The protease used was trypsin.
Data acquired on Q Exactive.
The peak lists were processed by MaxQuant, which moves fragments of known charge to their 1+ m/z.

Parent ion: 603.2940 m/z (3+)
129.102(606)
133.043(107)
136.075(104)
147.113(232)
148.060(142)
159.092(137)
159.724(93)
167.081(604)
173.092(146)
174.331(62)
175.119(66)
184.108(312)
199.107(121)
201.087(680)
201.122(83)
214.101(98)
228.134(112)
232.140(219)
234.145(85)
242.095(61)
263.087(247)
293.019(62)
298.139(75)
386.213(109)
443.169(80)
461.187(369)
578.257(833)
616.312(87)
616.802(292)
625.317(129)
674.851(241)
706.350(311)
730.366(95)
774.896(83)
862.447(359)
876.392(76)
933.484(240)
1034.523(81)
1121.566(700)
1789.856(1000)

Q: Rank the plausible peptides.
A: QMAEVQSTAGVKPSC[Carbamidomethyl]SK - 0.99

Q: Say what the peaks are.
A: 129.102 [y1-H2O+], 133.043 [immonium C(cam)], 147.113 [y1+], 173.092 [int(TA)], 201.087 [int(AE)], 228.134 [int(VQ)], 234.145 [y2+], 242.095 [b2-H2O+], 578.257 [y5+], 616.312 [y12-H2O++], 616.802 [y12-NH3++], 625.317 [y12++], 674.851 [y13++], 706.350 [y6+], 730.366 [y14-H2O++], 774.896 [y15++], 862.447 [y8+], 933.484 [y9+], 1034.523 [y10+], 1121.566 [y11+]

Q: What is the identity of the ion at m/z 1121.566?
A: It is y11+ at m/z 1121.566: the last 11 residues (STAGVKPSCSK), charge 1+.

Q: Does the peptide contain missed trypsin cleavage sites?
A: There are none.

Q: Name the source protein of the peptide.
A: Neurexin-1 (NRXN1, Q9ULB1), residues 658 to 674.